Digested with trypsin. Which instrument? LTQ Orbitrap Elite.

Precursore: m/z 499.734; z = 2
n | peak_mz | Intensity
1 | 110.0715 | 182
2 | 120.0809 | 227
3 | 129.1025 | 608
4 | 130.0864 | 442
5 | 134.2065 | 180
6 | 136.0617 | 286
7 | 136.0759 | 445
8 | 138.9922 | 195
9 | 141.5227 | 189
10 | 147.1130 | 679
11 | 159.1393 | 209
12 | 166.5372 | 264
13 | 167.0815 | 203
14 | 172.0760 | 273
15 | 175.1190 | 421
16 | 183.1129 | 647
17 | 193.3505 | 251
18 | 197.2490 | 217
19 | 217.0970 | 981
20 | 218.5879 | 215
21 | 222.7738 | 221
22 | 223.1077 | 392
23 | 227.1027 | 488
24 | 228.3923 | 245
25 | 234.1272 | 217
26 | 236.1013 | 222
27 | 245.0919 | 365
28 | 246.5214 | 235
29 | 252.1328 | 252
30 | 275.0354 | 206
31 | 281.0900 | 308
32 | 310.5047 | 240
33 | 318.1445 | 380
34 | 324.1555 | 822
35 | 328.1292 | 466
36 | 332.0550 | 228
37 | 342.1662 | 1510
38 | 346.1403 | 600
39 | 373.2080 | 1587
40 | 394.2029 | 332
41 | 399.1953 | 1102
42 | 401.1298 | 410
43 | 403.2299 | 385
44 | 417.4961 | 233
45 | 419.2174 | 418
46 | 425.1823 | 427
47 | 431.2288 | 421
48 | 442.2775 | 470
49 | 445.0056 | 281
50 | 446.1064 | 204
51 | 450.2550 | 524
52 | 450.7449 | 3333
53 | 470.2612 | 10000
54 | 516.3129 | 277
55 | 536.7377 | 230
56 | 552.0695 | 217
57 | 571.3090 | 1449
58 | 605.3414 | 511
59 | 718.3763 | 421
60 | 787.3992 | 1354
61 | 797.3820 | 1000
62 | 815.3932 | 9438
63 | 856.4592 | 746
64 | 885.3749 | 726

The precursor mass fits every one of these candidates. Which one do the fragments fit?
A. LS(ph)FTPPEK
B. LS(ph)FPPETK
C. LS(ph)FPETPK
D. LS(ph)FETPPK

A: LS(ph)FTPPEK.

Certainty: very high
Fragment matches: imm F (120.0809); y1-H2O (129.1025); y1-NH3 (130.0864); y1 (147.1130); b2-H3PO4 (183.1129); PE internal (227.1027); b2 (281.0900); PPE internal (324.1555); y3 (373.2080); y7-H3PO4 2+ (394.2029); b4-H3PO4 (431.2288); precursor-H3PO4 2+ (450.7449); y4 (470.2612); y5 (571.3090); y6 (718.3763); y7-H3PO4 (787.3992); y7 (885.3749)